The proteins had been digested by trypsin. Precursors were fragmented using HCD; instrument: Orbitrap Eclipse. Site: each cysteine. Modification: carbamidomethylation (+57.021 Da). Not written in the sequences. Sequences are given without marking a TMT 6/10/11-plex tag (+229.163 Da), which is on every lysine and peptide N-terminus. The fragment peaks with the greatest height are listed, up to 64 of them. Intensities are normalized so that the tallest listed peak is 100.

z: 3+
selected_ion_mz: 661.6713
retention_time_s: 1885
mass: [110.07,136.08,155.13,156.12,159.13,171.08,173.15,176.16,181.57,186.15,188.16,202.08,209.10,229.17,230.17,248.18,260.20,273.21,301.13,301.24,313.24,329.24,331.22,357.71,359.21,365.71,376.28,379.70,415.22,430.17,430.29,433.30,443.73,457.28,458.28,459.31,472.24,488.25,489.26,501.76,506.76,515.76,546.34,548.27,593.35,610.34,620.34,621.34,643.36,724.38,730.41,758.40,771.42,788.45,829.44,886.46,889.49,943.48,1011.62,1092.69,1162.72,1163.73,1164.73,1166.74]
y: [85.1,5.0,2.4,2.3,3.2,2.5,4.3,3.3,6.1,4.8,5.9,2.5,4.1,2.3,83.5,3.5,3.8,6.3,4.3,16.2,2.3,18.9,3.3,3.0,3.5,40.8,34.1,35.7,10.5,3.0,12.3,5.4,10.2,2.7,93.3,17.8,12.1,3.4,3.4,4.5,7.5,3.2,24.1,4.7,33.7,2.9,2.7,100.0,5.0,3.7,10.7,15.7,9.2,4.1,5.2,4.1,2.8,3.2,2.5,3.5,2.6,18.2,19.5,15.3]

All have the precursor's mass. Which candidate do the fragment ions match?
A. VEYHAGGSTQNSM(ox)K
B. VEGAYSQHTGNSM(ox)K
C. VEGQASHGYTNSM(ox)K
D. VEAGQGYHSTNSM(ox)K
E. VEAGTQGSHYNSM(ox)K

A. The matched b and y ions number 15 for A, 5 for B, 6 for C, 6 for D and 5 for E.

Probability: 99%
Ions assigned:
376.28: y(1)+
610.34: y(3)+
724.38: y(4)+
329.24: b(1)+
458.28: b(2)+
621.34: b(3)+
758.40: b(4)+
379.70: b(4)++
829.44: b(5)+
415.22: b(5)++
886.46: b(6)+
443.73: b(6)++
943.48: b(7)+
472.24: b(7)++
515.76: b(8)++
459.31: y(2)-CH4SO+
546.34: y(3)-CH4SO+
788.45: y(5)-CH4SO+
889.49: y(6)-CH4SO+
506.76: b(8)-H2O++
301.24: a(1)+
430.29: a(2)+
593.35: a(3)+
730.41: a(4)+
202.08: int(NS)
209.10: int(HA)
301.13: int(YH)
430.17: int(EYH)
110.07: immonium H
136.08: immonium Y
230.17: intact tag